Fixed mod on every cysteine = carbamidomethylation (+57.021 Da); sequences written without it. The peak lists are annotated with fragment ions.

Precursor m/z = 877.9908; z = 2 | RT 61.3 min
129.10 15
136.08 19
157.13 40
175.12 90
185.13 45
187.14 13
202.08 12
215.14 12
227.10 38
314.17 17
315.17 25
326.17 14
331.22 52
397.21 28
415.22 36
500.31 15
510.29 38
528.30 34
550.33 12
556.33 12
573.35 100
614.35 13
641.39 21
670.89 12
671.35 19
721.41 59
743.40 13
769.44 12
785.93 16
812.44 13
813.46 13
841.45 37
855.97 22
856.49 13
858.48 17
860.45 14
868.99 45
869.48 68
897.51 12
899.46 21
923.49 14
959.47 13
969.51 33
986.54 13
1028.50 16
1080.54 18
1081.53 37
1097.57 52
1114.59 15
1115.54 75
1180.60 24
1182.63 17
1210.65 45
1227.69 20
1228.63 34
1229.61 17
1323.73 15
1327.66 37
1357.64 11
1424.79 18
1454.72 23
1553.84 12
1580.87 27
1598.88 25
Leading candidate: unknown
Observed mass: 1753.967 Da

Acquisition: Experimental condition: organism: Metallosphaera javensis and Candidatus Micrarchaeota ARM-1; material: whole cells; treatment: co-culture with symbiont ARM-1. Peptides were generated by digestion with trypsin. The instrument in this experiment was Orbitrap Exploris 480; ions were fragmented by HCD.